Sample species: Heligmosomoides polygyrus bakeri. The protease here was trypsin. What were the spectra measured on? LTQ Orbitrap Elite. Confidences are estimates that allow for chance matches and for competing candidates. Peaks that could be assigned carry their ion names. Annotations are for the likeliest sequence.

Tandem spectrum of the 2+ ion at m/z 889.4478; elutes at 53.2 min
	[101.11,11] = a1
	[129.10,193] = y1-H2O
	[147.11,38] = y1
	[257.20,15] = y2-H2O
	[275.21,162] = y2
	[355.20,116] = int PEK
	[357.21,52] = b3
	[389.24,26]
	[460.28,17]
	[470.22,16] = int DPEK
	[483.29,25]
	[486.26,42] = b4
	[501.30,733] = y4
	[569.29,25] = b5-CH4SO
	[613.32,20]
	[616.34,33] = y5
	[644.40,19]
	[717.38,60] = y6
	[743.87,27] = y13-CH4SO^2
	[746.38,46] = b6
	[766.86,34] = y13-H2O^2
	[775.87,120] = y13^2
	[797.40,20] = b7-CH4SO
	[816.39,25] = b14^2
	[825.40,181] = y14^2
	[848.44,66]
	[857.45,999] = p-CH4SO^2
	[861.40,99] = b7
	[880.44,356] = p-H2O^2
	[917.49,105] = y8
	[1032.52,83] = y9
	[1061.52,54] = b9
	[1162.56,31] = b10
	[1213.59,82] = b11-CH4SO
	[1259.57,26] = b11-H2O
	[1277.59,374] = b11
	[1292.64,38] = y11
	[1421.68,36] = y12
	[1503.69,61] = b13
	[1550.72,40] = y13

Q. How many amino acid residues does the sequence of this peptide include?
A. A total of 15 residues.

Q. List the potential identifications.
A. KVEEM[Oxidation]IDSITDPEKK
Confidence in the match: secure